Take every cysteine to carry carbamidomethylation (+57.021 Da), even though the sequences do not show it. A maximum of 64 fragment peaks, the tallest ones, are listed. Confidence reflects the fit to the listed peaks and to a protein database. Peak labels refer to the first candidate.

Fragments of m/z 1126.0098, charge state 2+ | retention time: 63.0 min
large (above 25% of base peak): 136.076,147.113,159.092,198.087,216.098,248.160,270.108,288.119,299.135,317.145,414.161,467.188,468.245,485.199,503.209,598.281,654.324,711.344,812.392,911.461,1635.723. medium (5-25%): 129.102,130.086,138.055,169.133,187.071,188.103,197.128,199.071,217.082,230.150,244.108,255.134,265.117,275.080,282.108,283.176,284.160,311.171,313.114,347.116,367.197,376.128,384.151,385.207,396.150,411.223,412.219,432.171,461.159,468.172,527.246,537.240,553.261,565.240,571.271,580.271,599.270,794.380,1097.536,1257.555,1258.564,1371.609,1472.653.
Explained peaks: 129.102 y1-H2O; 130.086 y1-NH3; 136.076 imm(Y); 147.113 y1; 159.092 imm(W); 187.071 b2; 188.103 int. TN-CO; 198.087 int. TN-H2O; 199.071 int. DT-H2O; 216.098 int. TN; 217.082 int. DT; 230.150 y2-H2O; 244.108 int. GW; 248.160 y2; 265.117 int. YT; 270.108 b3-H2O; 275.080 int. NC; 288.119 b3; 299.135 int. TNT-H2O; 317.145 int. TNT; 347.116 int. CW; 376.128 int. TNC; 384.151 b4-H2O; 411.223 y3; 432.171 int. DTNT; 461.159 int. NCW; 468.245 y4; 485.199 b5-H2O; 503.209 b5; 598.281 b6-H2O; 599.270 b6-NH3; 654.324 y5; 711.344 y6; 794.380 y7-H2O; 812.392 y7; 911.461 y8; 1097.536 y9; 1371.609 y11; 1472.653 y12; 1635.723 y13
ID: ADTNTIYTNCWVTGWGYTK 0.99
PTMs: only the fixed ones
Theoretical neutral mass: 2250.0052 Da
Bonds covered: 15 of 18
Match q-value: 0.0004
Protein: Plasma kallikrein (Klkb1, P26262)
Location: 508-526
Precursor neutral mass: 2250.005 Da
Order taken from the database: A1-D2, N4-T5, N9-C10

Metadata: The sample material stems from Mus musculus. The study used heparin affinity proteomics to identify heparin-binding proteins in pancreas and plasma of normal mice and mice with caerulein-induced acute pancreatitis. This dataset covers the heparin-bound fraction of plasma from normal mice and mice with acute pancreatitis. Sample conditions: strain: CD1; material: plasma; extract: heparin-bound fraction; health: normal pancreas. Proteins were proteolysed with trypsin. What were the spectra measured on? Q Exactive.